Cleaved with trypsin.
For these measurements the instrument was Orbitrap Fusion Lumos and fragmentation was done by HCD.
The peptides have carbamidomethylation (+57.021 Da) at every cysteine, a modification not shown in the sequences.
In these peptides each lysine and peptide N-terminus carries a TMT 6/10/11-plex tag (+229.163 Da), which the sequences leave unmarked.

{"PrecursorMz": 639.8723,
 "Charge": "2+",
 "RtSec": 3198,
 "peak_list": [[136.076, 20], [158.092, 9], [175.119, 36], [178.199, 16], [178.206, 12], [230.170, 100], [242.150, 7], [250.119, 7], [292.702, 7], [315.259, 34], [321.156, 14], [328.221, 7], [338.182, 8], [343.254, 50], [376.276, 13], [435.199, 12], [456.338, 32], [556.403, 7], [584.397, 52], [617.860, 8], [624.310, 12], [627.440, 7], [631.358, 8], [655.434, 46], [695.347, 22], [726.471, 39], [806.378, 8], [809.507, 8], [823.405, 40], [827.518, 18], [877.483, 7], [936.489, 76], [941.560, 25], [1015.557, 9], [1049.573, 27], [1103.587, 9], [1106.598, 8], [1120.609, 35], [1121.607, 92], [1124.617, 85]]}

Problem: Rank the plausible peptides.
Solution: LLQAATNYR (very strong, 99%)

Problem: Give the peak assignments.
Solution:
175.119,y1
338.182,y2
624.310,y5
695.347,y6
823.405,y7
936.489,y8
343.254,b1
456.338,b2
584.397,b3
655.434,b4
726.471,b5
827.518,b6
941.560,b7
158.092,y1-NH3
321.156,y2-NH3
435.199,y3-NH3
806.378,y7-NH3
809.507,b6-H2O
315.259,a1
556.403,a3
627.440,a4
631.358,p-NH3 2+
242.150,int(LQ)
136.076,immonium Y
230.170,intact tag